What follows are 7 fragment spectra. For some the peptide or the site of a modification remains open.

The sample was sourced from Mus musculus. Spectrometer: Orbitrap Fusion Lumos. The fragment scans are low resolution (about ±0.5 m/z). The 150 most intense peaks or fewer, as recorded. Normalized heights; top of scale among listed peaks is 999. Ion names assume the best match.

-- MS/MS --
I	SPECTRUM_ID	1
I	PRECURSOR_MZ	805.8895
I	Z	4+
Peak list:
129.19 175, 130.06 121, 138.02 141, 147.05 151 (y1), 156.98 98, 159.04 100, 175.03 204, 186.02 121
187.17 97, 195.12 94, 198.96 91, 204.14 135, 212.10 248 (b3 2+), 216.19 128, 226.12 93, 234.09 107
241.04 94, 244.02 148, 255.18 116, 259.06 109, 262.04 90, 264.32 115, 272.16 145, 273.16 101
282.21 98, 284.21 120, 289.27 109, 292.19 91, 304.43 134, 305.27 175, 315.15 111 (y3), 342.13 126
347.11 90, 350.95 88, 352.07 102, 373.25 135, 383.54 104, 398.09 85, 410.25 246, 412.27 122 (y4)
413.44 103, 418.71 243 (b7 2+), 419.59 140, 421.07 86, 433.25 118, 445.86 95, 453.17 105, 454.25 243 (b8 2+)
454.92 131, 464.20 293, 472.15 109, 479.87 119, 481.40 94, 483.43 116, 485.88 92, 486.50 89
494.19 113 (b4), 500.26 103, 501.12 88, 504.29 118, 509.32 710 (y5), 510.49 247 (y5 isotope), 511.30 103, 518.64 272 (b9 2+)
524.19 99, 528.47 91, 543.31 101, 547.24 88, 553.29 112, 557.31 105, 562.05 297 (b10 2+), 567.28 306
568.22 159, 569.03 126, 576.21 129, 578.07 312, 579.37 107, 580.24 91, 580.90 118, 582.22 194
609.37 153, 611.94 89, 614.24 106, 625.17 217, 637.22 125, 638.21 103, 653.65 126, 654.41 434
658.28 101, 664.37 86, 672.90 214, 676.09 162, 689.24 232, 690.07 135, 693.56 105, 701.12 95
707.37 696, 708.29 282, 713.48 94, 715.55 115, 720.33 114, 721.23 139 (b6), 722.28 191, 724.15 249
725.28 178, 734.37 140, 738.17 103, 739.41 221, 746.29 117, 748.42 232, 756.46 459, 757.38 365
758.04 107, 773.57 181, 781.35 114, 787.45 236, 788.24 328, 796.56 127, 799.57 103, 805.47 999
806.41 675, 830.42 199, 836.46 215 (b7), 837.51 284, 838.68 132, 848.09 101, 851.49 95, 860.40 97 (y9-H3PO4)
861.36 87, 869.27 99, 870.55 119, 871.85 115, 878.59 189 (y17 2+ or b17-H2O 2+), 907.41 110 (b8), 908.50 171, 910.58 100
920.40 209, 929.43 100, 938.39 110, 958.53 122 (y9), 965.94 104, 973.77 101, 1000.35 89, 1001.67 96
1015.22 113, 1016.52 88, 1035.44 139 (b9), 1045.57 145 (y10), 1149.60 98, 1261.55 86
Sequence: REHANIDAQSGSQAPNPSTTISPGKS[Phospho]PPPAK
Probability correct: 0.45
Competing matches: REHANIDAQSGSQAPNPSTTIS[Phospho]PGKSPPPAK (confidence 0.15); REHANIDAQSGS[Phospho]QAPNPSTTISPGKSPPPAK (confidence 0.15); REHANIDAQS[Phospho]GSQAPNPSTTISPGKSPPPAK (confidence 0.05); something else (confidence 0.20)
The peaks do not settle the modification site.
Protein's organism: Mus musculus

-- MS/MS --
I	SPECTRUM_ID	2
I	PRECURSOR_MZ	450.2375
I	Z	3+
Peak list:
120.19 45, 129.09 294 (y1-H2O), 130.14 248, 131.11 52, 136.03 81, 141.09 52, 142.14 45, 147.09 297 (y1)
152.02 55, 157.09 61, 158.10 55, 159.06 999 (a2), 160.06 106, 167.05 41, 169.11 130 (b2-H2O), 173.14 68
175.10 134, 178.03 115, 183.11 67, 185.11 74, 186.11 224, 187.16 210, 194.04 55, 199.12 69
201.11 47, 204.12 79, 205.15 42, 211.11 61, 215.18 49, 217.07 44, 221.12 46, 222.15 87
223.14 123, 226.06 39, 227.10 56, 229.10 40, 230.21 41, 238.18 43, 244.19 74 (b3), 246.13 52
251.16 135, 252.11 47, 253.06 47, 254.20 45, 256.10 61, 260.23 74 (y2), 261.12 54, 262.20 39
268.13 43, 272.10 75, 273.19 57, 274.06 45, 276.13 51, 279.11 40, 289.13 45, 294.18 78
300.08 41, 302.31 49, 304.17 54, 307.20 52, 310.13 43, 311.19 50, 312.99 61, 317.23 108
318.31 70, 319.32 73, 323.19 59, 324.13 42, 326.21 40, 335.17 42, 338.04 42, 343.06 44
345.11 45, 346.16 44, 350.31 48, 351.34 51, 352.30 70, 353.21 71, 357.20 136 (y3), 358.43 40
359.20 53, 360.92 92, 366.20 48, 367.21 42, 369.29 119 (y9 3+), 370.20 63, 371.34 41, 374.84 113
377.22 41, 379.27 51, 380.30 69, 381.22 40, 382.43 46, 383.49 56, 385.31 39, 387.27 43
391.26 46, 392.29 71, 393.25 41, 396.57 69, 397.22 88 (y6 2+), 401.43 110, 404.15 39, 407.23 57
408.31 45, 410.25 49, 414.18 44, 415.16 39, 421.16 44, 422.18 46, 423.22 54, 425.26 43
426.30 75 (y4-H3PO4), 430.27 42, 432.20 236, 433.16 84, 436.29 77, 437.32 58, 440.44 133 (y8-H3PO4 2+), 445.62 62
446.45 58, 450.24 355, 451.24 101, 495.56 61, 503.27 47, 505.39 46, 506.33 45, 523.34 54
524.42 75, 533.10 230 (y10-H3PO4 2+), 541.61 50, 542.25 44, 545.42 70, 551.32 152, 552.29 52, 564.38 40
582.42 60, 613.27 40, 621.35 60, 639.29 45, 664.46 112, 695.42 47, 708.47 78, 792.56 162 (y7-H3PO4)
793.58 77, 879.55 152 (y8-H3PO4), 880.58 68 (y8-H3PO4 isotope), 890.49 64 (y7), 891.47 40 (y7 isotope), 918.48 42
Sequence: SVGQSPLRS[Phospho]PLK
Probability correct: 0.98
Theoretical neutral mass: 1347.6912 Da
Explained intensity: 26%
Protein's organism: Mus musculus

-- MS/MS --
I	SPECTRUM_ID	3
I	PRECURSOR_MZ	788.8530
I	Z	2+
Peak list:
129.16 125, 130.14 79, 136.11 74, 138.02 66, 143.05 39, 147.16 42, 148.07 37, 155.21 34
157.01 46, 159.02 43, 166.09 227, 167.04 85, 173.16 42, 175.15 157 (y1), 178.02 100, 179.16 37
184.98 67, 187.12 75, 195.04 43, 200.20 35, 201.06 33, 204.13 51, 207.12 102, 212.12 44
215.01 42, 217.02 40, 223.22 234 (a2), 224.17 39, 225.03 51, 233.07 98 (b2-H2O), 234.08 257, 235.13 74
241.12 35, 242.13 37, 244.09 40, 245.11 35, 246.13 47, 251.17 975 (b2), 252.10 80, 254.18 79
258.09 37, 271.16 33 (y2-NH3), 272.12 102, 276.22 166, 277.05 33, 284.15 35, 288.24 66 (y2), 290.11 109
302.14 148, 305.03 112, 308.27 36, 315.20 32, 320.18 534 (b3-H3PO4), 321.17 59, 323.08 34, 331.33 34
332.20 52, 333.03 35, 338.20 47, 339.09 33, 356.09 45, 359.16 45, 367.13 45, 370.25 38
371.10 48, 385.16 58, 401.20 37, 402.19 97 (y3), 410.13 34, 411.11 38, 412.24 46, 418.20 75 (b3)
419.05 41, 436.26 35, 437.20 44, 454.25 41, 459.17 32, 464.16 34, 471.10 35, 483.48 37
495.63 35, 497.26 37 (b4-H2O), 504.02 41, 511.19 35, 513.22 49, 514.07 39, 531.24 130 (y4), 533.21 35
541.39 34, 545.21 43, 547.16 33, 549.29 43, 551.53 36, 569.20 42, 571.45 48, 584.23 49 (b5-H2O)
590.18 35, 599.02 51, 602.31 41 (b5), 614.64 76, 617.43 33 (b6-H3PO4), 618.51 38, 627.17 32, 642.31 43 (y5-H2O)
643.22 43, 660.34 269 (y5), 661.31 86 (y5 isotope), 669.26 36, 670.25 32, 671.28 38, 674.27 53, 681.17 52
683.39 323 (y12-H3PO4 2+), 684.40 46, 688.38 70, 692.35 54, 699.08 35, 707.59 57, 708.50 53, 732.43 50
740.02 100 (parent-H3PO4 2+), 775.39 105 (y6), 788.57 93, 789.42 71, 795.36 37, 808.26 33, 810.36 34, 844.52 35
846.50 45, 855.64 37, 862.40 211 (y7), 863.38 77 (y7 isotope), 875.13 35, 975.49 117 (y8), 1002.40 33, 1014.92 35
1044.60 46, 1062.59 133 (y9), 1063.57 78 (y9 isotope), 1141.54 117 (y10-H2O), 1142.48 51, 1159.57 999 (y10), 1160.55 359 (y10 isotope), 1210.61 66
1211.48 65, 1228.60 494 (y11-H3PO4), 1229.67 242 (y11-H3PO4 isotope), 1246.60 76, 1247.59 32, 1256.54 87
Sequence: LHS[Phospho]PSLSDEENLR
Probability correct: 0.98
Theoretical neutral mass: 1575.6930 Da
Explained intensity: 49%
Protein's organism: Mus musculus

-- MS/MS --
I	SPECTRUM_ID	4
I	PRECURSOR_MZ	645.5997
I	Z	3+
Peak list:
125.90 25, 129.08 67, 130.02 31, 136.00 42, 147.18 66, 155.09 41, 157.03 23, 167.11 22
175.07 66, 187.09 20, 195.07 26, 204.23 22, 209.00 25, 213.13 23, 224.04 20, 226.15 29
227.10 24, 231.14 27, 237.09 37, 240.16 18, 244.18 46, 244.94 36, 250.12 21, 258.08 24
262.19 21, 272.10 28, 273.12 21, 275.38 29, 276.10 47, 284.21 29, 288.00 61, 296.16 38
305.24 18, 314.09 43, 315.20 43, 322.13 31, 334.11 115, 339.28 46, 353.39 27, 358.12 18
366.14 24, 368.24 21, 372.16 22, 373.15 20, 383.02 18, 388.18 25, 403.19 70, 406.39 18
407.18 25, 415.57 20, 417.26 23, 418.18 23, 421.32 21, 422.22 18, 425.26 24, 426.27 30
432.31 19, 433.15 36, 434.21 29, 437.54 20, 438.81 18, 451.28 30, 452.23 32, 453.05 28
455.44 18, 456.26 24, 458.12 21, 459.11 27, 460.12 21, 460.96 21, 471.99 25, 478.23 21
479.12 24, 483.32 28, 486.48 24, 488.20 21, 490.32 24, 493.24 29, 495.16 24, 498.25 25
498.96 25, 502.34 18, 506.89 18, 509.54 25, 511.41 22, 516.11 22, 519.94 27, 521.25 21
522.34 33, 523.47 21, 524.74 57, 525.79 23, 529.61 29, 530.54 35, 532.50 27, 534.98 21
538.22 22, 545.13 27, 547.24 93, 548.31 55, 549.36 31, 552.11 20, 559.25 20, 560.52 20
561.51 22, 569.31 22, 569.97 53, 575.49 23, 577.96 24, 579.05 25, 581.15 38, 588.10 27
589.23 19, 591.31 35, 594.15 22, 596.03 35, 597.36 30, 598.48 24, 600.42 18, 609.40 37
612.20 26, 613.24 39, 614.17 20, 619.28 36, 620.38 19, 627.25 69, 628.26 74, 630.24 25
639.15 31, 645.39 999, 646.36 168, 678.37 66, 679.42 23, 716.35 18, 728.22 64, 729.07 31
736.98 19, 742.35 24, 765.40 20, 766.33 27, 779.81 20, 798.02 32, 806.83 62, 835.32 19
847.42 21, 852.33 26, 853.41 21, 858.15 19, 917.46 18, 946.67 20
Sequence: no peptide assigned

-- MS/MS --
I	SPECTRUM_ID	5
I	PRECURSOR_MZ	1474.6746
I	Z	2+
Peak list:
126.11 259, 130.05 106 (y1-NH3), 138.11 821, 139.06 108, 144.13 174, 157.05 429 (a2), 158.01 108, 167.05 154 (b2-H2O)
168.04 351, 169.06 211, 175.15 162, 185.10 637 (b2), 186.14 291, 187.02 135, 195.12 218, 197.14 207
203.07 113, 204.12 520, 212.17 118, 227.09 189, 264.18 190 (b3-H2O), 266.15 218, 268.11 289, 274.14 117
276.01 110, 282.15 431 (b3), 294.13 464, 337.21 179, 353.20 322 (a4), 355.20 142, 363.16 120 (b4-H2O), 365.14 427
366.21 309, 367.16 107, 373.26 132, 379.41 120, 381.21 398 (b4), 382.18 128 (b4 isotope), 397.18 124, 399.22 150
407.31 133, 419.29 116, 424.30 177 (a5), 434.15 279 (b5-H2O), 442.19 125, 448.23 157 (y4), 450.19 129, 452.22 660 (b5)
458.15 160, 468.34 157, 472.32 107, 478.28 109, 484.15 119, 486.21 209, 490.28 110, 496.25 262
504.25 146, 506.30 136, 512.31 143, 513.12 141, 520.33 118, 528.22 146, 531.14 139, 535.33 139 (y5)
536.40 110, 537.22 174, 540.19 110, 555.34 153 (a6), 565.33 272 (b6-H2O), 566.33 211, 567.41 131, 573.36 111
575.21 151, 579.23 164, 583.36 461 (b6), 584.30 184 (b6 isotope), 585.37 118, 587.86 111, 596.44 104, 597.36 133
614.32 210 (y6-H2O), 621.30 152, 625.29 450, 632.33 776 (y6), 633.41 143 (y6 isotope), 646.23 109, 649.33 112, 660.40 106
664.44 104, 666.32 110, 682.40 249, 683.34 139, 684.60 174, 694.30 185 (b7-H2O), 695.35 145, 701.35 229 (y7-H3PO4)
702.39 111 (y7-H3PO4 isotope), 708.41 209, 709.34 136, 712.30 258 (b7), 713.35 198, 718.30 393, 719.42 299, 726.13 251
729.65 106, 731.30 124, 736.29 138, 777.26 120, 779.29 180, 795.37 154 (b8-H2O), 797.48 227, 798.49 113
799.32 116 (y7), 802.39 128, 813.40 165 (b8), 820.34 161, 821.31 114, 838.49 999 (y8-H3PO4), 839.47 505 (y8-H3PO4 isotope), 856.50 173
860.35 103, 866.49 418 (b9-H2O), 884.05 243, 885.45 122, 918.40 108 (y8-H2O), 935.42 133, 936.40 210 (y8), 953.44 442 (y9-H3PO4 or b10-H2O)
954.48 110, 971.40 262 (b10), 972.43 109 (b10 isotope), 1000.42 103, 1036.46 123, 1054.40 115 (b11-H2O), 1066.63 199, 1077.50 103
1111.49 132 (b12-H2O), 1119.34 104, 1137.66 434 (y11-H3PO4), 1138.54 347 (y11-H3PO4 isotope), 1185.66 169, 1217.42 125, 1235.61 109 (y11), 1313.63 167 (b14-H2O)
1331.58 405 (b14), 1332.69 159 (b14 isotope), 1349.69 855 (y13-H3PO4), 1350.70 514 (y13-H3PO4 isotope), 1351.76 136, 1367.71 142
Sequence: SPPVAMETASTGMAAVPDALDHS[Phospho]PSSTLK
Probability correct: 0.85
Competing matches: SPPVAMETAS[Phospho]TGMAAVPDALDHSPSSTLK (confidence 0.10)
The peaks do not settle the modification site.
Theoretical neutral mass: 2947.3344 Da
Explained intensity: 44%
Protein's organism: Mus musculus

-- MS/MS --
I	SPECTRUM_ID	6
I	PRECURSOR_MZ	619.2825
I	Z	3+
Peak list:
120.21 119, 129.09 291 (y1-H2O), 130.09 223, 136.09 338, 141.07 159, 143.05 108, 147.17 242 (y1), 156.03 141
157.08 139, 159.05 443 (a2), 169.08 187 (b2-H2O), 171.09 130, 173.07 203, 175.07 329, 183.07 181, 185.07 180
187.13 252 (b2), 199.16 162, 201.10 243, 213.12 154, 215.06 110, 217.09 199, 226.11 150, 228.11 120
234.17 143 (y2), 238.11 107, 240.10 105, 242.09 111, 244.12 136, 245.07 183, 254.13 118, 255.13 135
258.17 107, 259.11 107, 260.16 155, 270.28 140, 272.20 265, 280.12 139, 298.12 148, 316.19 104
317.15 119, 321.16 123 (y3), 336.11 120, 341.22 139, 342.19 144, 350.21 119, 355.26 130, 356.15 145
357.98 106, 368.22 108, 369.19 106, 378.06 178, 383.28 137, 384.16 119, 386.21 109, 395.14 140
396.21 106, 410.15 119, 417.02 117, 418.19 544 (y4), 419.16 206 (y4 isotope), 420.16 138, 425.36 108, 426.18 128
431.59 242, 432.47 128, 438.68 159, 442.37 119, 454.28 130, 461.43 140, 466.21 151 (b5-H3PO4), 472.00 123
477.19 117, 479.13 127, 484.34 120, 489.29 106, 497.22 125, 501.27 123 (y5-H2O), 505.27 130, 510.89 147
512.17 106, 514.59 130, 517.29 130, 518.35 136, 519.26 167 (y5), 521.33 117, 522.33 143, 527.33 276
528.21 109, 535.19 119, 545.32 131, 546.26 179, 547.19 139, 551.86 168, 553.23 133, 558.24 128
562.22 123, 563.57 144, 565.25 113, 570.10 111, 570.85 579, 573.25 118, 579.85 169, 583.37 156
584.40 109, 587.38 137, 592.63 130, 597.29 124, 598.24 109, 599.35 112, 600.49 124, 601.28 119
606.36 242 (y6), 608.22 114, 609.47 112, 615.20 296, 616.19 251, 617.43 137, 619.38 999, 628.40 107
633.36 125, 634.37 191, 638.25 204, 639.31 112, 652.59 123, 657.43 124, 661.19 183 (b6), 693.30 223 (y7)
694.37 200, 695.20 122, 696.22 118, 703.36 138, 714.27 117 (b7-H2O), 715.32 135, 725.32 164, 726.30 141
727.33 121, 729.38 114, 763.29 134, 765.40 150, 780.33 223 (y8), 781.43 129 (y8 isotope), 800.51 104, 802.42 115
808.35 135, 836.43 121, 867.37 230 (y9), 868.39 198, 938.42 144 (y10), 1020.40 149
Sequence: DAPIS[Phospho]PASVASSSSTPSSK
Probability correct: 0.90
Competing matches: DAPISPAS[Phospho]VASSSSTPSSK (confidence 0.10)
The peaks do not settle the modification site.
Theoretical neutral mass: 1854.8248 Da
Explained intensity: 18%
Protein's organism: Mus musculus

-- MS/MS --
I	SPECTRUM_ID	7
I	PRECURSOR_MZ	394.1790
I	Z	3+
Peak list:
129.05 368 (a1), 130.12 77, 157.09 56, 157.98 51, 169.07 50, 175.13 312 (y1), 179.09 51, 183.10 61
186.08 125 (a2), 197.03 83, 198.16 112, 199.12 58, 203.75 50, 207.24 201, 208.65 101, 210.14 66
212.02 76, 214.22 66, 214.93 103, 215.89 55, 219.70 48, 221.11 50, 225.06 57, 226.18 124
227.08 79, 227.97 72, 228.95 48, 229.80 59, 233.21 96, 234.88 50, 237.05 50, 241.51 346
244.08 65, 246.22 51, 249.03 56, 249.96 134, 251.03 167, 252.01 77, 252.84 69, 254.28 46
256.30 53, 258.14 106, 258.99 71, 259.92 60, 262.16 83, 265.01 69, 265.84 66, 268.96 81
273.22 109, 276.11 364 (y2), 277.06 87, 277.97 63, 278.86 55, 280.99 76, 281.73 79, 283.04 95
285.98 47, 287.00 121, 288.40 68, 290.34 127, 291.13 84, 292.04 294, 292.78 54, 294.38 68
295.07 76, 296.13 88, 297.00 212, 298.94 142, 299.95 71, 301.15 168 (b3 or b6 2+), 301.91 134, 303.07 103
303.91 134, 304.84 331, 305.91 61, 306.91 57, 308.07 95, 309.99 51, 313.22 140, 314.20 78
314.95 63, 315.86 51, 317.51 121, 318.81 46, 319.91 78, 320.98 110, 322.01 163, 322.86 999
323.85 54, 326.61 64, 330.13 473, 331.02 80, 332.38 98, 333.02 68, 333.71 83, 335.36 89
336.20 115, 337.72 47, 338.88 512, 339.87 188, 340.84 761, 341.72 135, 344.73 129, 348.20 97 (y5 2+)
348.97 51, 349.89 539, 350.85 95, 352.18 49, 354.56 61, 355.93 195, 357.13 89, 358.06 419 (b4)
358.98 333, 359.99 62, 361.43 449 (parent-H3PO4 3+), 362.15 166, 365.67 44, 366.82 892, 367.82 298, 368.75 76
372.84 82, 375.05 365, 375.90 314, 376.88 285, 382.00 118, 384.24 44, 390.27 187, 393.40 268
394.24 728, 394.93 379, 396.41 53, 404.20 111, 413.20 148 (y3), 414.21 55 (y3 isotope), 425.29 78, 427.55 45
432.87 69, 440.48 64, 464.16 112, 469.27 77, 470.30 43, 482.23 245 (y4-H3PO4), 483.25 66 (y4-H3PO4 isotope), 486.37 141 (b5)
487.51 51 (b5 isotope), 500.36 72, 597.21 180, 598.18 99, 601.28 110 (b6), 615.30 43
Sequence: RGSGKDS[Phospho]HTR
Probability correct: 0.95
Theoretical neutral mass: 1179.5146 Da
Explained intensity: 15%
Protein's organism: Mus musculus